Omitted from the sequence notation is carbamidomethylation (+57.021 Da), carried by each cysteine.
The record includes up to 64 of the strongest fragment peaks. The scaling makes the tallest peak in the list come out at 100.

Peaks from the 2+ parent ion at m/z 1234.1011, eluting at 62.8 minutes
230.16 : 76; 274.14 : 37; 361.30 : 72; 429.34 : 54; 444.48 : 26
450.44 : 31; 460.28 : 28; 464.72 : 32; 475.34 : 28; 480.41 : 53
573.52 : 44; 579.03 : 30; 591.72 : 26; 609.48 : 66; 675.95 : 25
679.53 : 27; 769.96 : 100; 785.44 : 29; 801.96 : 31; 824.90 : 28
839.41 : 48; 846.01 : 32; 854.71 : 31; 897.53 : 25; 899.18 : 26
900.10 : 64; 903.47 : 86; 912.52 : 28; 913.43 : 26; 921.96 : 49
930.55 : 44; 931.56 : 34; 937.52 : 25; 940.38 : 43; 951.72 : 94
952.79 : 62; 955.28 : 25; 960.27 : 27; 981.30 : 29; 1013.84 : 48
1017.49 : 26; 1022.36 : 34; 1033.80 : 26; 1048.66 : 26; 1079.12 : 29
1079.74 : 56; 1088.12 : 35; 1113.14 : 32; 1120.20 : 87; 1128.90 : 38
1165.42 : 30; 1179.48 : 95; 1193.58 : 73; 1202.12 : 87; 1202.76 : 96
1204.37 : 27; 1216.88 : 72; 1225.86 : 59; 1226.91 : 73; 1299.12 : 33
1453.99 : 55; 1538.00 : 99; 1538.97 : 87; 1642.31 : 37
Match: TQYSFSTDPTLM[+15.9949]GAPSGHLVSVR [almost certain]
Modifications: oxidation on M12; Formula: C107H167N29O36S; Intensity explained: 30%; Bonds covered: 10 of 22; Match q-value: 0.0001; Protein: Formate--tetrahydrofolate ligase (fhs, A9VZT0); Residues: 490-512; Species: Methylorubrum extorquens; Observed mass: 2466.188 Da
Explained peaks: 1538.00 [y15] | 951.72 [y9] | 1538.97 [y15 iso1] | 230.16 [b2] | 1226.91 [y12] | 361.30 [y3] | 609.48 [b5-H2O] | 952.79 [y9 iso1] | 1079.74 [y11] | 480.41 [b4] | 930.55 [b8] | 573.52 [y5] | 854.71 [y8] | 912.52 [b8-H2O] | 460.28 [y4]

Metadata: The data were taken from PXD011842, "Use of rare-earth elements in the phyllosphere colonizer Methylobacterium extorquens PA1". The sample analysed here came from Methylorubrum extorquens PA1. Digestion enzyme: trypsin. Which instrument and fragmentation? Orbitrap Fusion and HCD. Fragment tolerance: 0.5 m/z.